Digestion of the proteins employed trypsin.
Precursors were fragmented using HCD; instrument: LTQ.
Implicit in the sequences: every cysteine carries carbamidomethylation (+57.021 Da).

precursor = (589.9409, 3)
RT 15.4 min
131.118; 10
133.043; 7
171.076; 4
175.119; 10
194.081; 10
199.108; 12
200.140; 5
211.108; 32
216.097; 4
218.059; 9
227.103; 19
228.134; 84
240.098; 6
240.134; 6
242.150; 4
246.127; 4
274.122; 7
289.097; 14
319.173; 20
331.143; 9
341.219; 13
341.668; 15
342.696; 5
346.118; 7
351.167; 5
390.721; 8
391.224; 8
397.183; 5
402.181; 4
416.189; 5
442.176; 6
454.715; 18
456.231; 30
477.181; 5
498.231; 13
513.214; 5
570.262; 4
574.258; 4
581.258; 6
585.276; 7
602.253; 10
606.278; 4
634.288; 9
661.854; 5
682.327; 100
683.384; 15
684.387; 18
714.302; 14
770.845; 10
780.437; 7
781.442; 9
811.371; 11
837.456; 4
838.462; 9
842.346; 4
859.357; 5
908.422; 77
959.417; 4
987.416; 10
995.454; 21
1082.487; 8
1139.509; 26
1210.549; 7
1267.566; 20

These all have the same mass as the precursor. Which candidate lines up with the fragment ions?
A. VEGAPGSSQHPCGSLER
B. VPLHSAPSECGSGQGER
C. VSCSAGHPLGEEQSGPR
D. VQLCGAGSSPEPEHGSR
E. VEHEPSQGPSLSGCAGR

D
Series b and y, matched ions: 1 for A, 1 for B, 1 for C, 21 for D and 1 for E.

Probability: 0.99
Explained peaks: 133.043 Imm-C(cam) | 175.119 y_1 | 199.108 internal PE-CO | 200.140 a_2 | 211.108 b_2-NH3 | 216.097 internal AGS | 218.059 internal CG | 227.103 internal PE | 228.134 b_2 | 242.150 internal QL | 246.127 internal LC-CO | 274.122 internal LC | 289.097 internal CGA | 319.173 y_3 | 331.143 internal LCG | 341.219 b_3 | 341.668 y_6++ | 346.118 internal CGAG | 397.183 y_7-H2O++ | 402.181 internal QLC | 454.715 y_8++ | 456.231 y_4 | 498.231 y_9++ | 570.262 y_11++ | 585.276 y_5 | 634.288 y_13++ | 682.327 y_6 | 714.302 y_14++ | 770.845 y_15++ | 811.371 y_7 | 908.422 y_8 | 995.454 y_9 | 1082.487 y_10 | 1139.509 y_11 | 1210.549 y_12 | 1267.566 y_13